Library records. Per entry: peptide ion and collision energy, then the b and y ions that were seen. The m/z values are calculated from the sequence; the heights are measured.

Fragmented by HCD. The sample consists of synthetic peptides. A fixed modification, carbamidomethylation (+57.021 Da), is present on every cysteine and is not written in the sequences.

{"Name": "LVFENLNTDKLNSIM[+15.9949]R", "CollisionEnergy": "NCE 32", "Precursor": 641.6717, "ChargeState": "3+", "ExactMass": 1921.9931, "masses": [175.119, 213.160, 322.154, 360.228, 375.202, 435.238, 439.250, 489.271, 496.763, 522.270, 547.287, 603.314, 604.309, 636.313, 660.851, 716.398, 717.872, 749.397, 782.393, 855.928, 877.492, 905.462, 992.519, 1093.567, 1174.610, 1207.610, 1320.694, 1434.737], "heights": [8, 53, 6, 4, 1, 3, 3, 1, 2, 10, 5, 2, 20, 19, 15, 1, 39, 16, 26, 100, 9, 11, 7, 8, 1, 11, 1, 2], "annotation": ["y1", "b2", "y2", "b3", "y6^2", "y3", "y7^2", "b4", "y8^2", "y4", "y9^2", "b5", "y10^2", "y5", "y11^2", "b6", "y12^2", "y6", "y13^2", "y14^2", "y7", "y15^2", "y8", "y9", "b10", "y10", "y11", "y12"]}

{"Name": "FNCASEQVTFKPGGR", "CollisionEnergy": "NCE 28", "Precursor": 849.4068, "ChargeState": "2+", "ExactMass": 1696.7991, "masses": [175.119, 232.140, 262.119, 289.162, 386.215, 422.149, 493.186, 514.310, 559.801, 580.218, 603.317, 638.836, 661.378, 709.261, 718.851, 762.426, 775.873, 837.320, 861.494, 936.388, 989.553, 1037.436, 1118.595, 1184.504, 1205.627, 1276.664, 1312.599, 1436.695], "heights": [2, 1, 10, 3, 100, 15, 6, 25, 1, 1, 4, 3, 13, 4, 31, 34, 12, 6, 18, 11, 19, 5, 11, 6, 24, 12, 3, 4], "annotation": ["y1", "y2", "b2", "y3", "y4", "b3", "b4", "y5", "y10^2", "b5", "y11^2", "y12^2", "y6", "b6", "y13^2", "y7", "y14^2", "b7", "y8", "b8", "y9", "b9", "y10", "b10", "y11", "y12", "b11", "y13"]}

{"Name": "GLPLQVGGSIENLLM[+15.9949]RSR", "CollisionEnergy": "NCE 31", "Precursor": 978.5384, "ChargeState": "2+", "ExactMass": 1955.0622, "masses": [175.119, 262.151, 268.166, 381.250, 418.252, 509.308, 608.377, 788.417, 893.486, 905.499, 922.536, 1034.541, 1348.700], "heights": [36, 20, 25, 8, 8, 16, 21, 10, 100, 39, 7, 8, 8], "annotation": ["y1", "y2", "b3", "b4", "y3", "b5", "b6", "y14^2", "y16^2", "y7", "b10", "y8", "y12"]}

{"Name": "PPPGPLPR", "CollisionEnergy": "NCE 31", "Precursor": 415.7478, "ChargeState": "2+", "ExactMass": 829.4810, "masses": [175.119, 195.113, 241.658, 270.169, 272.172, 318.695, 367.221, 482.309, 539.330, 559.324, 636.383, 733.436], "heights": [8, 7, 3, 1, 4, 37, 100, 7, 14, 1, 69, 17], "annotation": ["y1", "b2", "y4^2", "y5^2", "y2", "y6^2", "y7^2", "y4", "y5", "b6", "y6", "y7"]}

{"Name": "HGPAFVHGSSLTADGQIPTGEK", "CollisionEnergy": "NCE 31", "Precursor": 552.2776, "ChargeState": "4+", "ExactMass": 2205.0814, "masses": [147.113, 195.088, 266.142, 322.684, 333.177, 373.690, 397.868, 402.201, 434.225, 445.717, 489.233, 510.246, 531.277, 545.775, 596.299, 609.314, 631.817, 644.361, 689.331, 690.348, 717.842, 746.373, 772.420, 781.871, 829.441, 944.468, 1015.505, 1090.543], "heights": [5, 11, 14, 1, 11, 2, 1, 4, 9, 7, 22, 1, 100, 17, 25, 9, 10, 23, 20, 2, 17, 2, 2, 20, 7, 5, 2, 2], "annotation": ["y1", "b2", "y5^2", "y6^2", "y3", "b7^2", "b12^3", "b8^2", "y4", "b9^2", "b10^2", "b5", "y5", "b11^2", "b12^2", "b6", "b13^2", "y6", "b14^2", "y21^3", "b15^2", "b7", "y7", "b16^2", "y8", "y9", "y10", "b11"]}

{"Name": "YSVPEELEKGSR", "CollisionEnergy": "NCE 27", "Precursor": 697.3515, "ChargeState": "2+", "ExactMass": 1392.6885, "masses": [175.119, 251.103, 262.151, 319.172, 350.171, 409.722, 447.267, 474.243, 522.770, 572.304, 576.310, 615.820, 689.394, 705.309, 818.437, 947.479, 1044.532, 1143.600, 1219.584, 1230.632], "heights": [1, 10, 1, 2, 1, 1, 3, 1, 100, 16, 3, 4, 3, 1, 4, 3, 44, 2, 1, 1], "annotation": ["y1", "b2", "y2", "y3", "b3", "y7^2", "y4", "y8^2", "y9^2", "y10^2", "y5", "y11^2", "y6", "b6", "y7", "y8", "y9", "y10", "b11", "y11"]}

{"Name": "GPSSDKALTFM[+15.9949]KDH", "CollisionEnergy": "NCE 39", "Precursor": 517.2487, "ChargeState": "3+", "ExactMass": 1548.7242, "masses": [155.081, 156.077, 200.103, 242.114, 271.104, 273.621, 322.156, 329.146, 347.155, 397.679, 399.199, 444.173, 454.221, 546.234, 553.787, 572.267, 576.274, 611.300, 643.305, 654.816, 693.302, 698.332, 756.389, 794.350, 857.436, 907.434, 978.471], "heights": [59, 100, 1, 10, 57, 3, 1, 2, 6, 3, 33, 6, 3, 25, 6, 8, 3, 8, 18, 4, 20, 9, 7, 19, 3, 9, 9], "annotation": ["b2", "y1", "y3^2", "b3", "y2", "y4^2", "b7^2", "b4", "y5^2", "y6^2", "y3", "b5", "y7^2", "y4", "y9^2", "b6", "b11^2", "y10^2", "b7", "y11^2", "y5", "y12^2", "b8", "y6", "b9", "y7", "y8"]}